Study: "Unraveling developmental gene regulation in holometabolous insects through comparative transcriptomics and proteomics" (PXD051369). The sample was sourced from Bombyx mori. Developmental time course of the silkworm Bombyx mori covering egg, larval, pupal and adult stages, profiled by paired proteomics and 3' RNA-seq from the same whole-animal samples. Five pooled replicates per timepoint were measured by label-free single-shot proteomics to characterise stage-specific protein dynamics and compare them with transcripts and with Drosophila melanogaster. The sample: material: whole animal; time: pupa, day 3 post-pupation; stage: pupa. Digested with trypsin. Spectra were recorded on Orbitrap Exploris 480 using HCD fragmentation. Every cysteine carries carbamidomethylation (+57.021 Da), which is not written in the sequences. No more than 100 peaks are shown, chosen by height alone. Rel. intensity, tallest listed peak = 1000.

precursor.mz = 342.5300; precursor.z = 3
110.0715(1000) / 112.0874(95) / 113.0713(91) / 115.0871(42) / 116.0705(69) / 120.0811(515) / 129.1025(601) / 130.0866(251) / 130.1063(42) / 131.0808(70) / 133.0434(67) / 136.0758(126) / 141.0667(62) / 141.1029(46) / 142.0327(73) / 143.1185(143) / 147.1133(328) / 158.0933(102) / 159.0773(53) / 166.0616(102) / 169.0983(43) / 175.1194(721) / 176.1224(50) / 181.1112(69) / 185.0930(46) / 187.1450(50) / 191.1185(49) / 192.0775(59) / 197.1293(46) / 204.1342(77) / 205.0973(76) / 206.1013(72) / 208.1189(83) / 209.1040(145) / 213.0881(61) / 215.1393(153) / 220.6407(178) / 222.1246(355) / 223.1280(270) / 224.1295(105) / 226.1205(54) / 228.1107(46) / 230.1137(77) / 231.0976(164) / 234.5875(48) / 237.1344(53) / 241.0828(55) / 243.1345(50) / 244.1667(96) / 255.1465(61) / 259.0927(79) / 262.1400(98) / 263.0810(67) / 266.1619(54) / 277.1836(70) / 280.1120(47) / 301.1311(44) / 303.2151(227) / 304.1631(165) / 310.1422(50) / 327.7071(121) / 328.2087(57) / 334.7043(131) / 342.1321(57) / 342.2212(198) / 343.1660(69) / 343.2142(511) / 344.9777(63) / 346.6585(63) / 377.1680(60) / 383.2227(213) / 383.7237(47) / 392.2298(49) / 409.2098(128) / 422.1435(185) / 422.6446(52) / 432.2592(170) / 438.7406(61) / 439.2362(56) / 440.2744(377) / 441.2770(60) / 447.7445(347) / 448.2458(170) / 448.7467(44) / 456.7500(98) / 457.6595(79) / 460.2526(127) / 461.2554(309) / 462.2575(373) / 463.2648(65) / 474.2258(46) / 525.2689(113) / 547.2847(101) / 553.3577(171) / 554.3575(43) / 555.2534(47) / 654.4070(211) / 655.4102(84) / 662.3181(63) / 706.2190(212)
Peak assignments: y1 at 175.1194; y2 at 303.2151; y3 at 440.2744; y3^2 at 220.6407; y4 at 553.3577; y4^2 at 277.1836; y5 at 654.4070; y5^2 at 327.7071; y6^2 at 392.2298; y7^2 at 456.7500; b2 at 243.1345; y1-NH3 at 158.0933; y6-H2O^2 at 383.2227; y7-H2O^2 at 447.7445; a2 at 215.1393; immonium H at 110.0715; immonium R-NH3 at 112.0874; y1+i at 176.1224; y5^2+i at 328.2087; y6-H2O^2+i at 383.7237; y3+i at 441.2770; y7-H2O^2+i at 448.2458; y7-H2O^2+2i at 448.7467; y4+i at 554.3575; y5+i at 655.4102
Best candidate: LEETLHKR 99%
Modified residues: none; Calculated mass: 1024.5665 Da; Mass error: +1.6 ppm; Explained intensity: 35%; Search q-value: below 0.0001; Protein match: KETTIN (Bmkettin, Q8T103); Position in protein: 3677-3684